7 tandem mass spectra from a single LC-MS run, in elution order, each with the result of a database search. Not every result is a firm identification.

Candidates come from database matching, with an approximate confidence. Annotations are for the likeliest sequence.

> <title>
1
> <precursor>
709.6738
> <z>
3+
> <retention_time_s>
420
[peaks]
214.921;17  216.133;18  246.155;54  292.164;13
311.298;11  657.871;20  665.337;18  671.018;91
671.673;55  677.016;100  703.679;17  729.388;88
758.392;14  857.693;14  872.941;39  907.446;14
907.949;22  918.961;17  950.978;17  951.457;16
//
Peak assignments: none made
Proposed sequence: none found

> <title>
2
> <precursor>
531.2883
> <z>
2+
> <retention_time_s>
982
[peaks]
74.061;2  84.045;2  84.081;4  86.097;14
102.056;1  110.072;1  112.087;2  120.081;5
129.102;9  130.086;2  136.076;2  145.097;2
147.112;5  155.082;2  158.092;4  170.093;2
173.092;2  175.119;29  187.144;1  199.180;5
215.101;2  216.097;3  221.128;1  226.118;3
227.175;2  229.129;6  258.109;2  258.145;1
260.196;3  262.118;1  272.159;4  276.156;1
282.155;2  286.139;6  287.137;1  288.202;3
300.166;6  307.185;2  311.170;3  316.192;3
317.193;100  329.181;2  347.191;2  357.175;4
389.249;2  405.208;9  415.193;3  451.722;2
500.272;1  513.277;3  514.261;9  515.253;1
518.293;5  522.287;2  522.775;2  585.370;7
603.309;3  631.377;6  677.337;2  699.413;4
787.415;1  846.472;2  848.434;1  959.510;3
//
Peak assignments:
74.061 Imm-T
84.081 Imm-K-NH3
120.081 Imm-F
129.102 y1-H2O
130.086 y1-NH3
147.112 y1
216.097 b3
389.249 y3
522.287 parent-H2O^2
522.775 parent-NH3^2
585.370 y5
699.413 y6
Proposed sequence: GGTFNPVNKK
Confidence in the match: leaning

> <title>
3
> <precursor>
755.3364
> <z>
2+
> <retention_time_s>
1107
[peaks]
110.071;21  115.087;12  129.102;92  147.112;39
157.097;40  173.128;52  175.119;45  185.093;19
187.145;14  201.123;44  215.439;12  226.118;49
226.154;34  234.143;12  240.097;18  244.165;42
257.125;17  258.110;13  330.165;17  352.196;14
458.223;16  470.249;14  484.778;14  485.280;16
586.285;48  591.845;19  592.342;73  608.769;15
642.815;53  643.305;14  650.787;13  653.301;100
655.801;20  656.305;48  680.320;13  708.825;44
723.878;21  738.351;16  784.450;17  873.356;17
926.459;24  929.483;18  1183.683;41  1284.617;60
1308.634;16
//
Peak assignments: none made
Proposed sequence: no confident match

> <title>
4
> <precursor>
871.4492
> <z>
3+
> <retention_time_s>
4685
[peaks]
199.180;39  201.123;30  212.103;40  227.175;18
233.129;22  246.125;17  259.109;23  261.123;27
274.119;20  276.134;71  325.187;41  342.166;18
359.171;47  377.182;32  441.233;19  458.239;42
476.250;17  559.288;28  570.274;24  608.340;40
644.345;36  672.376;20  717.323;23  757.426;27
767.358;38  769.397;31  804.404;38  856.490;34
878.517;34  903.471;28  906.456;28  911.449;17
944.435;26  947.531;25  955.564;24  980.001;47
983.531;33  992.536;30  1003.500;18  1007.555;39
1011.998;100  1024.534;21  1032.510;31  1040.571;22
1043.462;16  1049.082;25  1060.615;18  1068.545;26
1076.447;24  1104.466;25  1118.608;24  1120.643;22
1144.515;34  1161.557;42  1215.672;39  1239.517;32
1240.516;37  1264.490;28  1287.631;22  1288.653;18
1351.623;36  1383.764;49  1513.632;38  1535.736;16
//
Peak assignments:
804.404 y6
903.471 y7
947.531 b8
1032.510 y8
1060.615 b9
1161.557 y9
Proposed sequence: VLLLHENQINNYEEVC[Carbamidomethyl]DLIQR
Confidence in the match: fairly confident
Theoretical neutral mass: 2611.3064 Da; Intensity explained: 9%; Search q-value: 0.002; From protein: Geranylgeranyl transferase type-2 subunit alpha (A0A7M7GFH1); Order not fixed by the main ion series: V1-Q8, N10-Y12, C16-R21
Likely co-fragmented peptide: FQTVIPNIYAIGDC[Carbamidomethyl]IHGPM[Oxidation]LAHK [z=3] - b2 276.134, b3 377.182, b4 476.250, y7 769.397, y8 906.456, y12 1351.623, y14 1535.736

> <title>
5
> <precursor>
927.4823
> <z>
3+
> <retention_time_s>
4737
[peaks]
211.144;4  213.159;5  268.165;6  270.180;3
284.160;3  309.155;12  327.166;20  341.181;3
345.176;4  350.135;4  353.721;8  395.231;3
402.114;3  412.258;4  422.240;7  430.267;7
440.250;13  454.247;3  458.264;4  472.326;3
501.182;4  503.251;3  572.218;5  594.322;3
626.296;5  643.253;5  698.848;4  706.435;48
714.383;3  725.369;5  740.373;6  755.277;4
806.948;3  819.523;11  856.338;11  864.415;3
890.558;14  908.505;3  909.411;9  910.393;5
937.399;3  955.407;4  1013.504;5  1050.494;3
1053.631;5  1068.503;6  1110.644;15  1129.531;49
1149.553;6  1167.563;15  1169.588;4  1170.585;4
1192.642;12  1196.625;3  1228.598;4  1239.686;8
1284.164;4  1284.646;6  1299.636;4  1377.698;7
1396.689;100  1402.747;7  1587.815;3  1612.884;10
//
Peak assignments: none made
Proposed sequence: none found

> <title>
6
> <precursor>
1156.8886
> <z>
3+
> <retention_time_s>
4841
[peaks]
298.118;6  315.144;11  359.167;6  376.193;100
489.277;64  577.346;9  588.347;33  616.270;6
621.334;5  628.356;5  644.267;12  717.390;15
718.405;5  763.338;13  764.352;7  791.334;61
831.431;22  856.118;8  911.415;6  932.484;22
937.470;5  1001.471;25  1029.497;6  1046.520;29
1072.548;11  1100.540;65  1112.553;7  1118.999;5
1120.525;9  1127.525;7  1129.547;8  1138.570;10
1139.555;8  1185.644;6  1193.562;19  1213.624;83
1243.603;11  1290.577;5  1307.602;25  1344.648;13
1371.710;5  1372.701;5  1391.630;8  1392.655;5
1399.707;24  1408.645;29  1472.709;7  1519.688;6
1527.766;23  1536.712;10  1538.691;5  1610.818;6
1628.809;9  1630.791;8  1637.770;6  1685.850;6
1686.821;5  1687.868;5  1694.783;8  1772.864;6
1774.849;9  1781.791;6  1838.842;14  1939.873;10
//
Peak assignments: none made
Proposed sequence: not identified

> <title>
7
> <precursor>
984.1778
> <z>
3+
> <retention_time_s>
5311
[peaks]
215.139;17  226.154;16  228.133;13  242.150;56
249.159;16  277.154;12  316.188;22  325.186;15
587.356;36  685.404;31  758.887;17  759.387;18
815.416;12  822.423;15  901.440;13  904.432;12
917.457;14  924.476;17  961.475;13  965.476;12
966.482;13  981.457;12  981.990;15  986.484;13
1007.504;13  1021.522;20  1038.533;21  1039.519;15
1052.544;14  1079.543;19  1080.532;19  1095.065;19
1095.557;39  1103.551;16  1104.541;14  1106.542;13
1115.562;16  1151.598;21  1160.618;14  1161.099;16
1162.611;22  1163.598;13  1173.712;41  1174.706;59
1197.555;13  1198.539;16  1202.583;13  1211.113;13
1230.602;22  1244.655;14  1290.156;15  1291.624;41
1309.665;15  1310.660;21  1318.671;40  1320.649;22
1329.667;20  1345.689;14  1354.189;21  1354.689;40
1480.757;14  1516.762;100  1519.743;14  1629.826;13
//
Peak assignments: none made
Proposed sequence: not identified

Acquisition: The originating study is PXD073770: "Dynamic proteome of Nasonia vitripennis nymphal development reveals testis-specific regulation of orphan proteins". The biological material was derived from Nasonia vitripennis. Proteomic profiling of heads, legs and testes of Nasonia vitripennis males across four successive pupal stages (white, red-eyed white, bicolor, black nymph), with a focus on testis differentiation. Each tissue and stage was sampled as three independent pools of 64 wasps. Enzymatic digestion was performed using trypsin. Acquired on Q Exactive HF.